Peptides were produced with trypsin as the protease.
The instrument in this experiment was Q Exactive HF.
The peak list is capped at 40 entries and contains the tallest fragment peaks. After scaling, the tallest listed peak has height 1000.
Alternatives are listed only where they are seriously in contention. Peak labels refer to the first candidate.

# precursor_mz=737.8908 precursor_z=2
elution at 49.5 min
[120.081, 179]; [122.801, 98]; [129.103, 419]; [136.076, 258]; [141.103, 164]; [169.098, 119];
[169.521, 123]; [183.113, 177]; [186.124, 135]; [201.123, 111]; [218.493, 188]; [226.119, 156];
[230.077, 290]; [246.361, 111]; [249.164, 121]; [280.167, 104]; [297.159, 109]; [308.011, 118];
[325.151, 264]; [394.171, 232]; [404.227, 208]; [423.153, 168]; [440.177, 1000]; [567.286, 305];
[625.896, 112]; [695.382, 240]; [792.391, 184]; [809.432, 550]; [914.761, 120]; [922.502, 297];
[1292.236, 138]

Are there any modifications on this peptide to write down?
Yes, report cyclisation to pyroglutamate on the N-terminus.

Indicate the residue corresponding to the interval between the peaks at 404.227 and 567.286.
Here the gap is 163.059, a match for tyrosine (Y) with its residue mass of 163.063.

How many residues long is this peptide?
The peptide is 13 residues long.

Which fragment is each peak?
{"y4": 404.227, "y5": 567.286, "y6": 695.382, "y7": 809.432, "y8": 922.502, "b3": 325.151, "b4": 440.177, "y7-NH3": 792.391, "b4-NH3": 423.153, "a2": 183.113, "a3": 297.159, "int(ND)": 230.077, "immonium Y": 136.076}

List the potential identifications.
{"(pyro)-QVNDLINKYGTRA": 0.90}

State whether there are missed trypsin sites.
2 missed, following K8 and R12.

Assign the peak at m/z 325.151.
For m/z 325.151, the assignment is b3: the first 3 residues (QVN), charge 1+.

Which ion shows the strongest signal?
m/z: 440.177 | Ion: b4 | Description: the first 4 residues (QVND), charge 1+

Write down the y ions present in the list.
y4, y5, y6, y7 and y8.